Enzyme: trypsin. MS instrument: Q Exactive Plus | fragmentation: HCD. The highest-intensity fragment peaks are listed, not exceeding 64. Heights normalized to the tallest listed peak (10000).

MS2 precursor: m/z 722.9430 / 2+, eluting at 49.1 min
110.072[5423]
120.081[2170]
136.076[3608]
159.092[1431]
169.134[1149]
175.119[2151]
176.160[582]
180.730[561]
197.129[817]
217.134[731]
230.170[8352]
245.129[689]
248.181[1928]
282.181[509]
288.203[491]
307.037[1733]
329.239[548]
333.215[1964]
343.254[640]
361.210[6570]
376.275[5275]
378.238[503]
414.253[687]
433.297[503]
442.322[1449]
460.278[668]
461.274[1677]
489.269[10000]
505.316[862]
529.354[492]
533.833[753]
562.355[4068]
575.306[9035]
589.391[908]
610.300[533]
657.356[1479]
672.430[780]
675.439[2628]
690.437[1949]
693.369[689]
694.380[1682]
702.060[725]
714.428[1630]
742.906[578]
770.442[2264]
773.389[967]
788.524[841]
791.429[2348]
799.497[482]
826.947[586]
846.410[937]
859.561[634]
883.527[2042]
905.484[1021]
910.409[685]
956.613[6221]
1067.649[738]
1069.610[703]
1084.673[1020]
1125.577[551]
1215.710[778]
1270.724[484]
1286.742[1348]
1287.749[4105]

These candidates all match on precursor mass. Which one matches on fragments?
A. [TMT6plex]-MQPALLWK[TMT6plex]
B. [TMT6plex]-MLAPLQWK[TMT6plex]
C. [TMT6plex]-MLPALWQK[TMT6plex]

A. Matched b and y ions by option: 13 for A, 6 for B and 4 for C.

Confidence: high
Ion assignments: 159.092 immonium W, 230.170 tag ion, 282.181 PAL internal, 333.215 a1, 361.210 b1, 376.275 y1, 461.274 a2, 489.269 b2, 562.355 y2, 657.356 b4, 675.439 y3, 714.428 precursor-NH3^2+, 770.442 b5, 788.524 y4, 859.561 y5, 883.527 b6, 956.613 y6, 1067.649 y7-NH3, 1069.610 b7, 1084.673 y7